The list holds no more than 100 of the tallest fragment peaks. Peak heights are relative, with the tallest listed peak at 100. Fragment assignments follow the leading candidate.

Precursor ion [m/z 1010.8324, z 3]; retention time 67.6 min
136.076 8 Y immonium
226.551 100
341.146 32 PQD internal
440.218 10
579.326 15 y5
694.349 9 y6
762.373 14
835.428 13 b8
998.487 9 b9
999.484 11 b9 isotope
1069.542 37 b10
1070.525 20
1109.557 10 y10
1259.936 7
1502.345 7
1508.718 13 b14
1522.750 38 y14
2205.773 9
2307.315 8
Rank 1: GHILAEDVYAPQDVPSTQTTNVDGYAIR - strong, 90%
Modifications: none; Theoretical neutral mass: 3029.4730 Da; Mass error: +0.8 ppm; Cleavages seen: 7 of 27; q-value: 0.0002; Measured neutral mass: 3029.475 Da

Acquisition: The sample under study is from Fomitopsis pinicola. The sample was digested using trypsin. Spectra from Orbitrap Exploris 480.